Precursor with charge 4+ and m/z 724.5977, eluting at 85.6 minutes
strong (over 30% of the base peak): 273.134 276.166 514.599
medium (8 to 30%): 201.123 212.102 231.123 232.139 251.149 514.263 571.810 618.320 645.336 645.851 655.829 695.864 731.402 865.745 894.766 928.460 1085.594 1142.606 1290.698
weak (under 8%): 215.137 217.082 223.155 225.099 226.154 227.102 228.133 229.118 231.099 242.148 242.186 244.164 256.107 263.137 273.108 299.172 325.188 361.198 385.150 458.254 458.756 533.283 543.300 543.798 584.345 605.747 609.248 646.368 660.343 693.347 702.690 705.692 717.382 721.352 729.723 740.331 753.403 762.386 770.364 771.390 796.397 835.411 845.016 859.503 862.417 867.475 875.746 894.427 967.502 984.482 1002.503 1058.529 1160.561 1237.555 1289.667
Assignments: 276.17 (y(2)), 618.32 (y(5)), 731.40 (y(6)), 859.50 (y(7)), 1085.59 (y(9)), 543.30 (y(9)++), 1142.61 (y(10)), 571.81 (y(10)++), 1289.67 (y(11)), 645.34 (y(11)++), 695.86 (y(12)++), 984.48 (y(16)++), 835.41 (b(20)+++), 273.13 (a(2)), 543.80 (y(9)++ isotope)
Top candidate: NWDDMKHLWDYTFGPEKLNIDTR isolated at M+1
Conf.: 85%
Chemical formula: C131H188N34O39S
Monoisotopic mass: 2893.3494 Da
Matched intensity: 38%
Bond coverage: 10 of 22
Organism: Homo sapiens
Order taken from the database: N1-H7, L8-Y11, P15-E16, N19-I20, T22-R23

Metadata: Material from Homo sapiens was analysed. The proteins underwent trypsin digestion. Fragmentation was carried out by HCD.